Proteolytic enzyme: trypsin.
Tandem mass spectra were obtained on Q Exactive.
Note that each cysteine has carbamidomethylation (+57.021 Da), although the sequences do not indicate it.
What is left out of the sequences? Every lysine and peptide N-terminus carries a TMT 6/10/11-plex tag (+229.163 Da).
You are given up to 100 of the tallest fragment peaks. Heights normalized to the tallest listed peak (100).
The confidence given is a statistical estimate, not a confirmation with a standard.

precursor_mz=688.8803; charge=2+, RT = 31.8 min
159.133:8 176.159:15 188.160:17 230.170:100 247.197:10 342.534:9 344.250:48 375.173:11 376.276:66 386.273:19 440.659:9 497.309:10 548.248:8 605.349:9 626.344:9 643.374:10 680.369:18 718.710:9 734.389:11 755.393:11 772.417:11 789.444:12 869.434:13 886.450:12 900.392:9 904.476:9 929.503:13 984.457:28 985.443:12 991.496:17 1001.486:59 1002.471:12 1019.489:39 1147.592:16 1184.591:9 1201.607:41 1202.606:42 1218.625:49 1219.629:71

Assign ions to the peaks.
230.170	intact tag
376.276	y1
386.273	b1
497.309	b2-NH3
605.349	y3
626.344	b3-NH3
643.374	b3
680.369	precursor-NH3++
734.389	y4
755.393	b4-NH3
772.417	b4
869.434	b5-NH3
886.450	b5
984.457	b6-NH3
991.496	y6
1001.486	b6

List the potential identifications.
RQEENDK - 0.99

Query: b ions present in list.
b1, b3, b4, b5 and b6.